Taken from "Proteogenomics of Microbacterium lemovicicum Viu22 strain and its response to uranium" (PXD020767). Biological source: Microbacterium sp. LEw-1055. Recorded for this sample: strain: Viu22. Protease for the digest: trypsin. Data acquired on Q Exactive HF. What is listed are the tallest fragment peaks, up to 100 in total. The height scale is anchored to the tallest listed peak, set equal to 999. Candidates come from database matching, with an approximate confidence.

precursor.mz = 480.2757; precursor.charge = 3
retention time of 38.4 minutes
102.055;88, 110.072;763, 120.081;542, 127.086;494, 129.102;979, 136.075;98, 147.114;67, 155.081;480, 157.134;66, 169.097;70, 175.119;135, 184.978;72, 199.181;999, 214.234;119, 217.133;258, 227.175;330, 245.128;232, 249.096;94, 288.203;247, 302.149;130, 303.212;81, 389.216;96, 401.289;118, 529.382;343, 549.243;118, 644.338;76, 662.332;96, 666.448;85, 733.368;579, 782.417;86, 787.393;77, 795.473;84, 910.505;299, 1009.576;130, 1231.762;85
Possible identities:
1. KGPFVDEHLLRK, near certain, 99%
Modifications: none
Theoretical neutral mass: 1437.8092 Da
Backbone bonds with an ion: 7 of 11
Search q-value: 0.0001
Protein match: Small ribosomal subunit protein uS19 (rpsS, A0A147EWT3)
Residues: 7-18
Observed mass: 1437.805 Da
Residues whose order the peaks leave open: K1-F4
Fragment ions: immonium E at 102.055; immonium H at 110.072; immonium F at 120.081; y1-18 at 129.102; y1 at 147.114; b2-17 at 169.097; int(GPF) at 302.149; y2 at 303.212; y4 at 529.382; b6 at 644.338; y5 at 666.448; y6 at 795.473; y7 at 910.505; y8 at 1009.576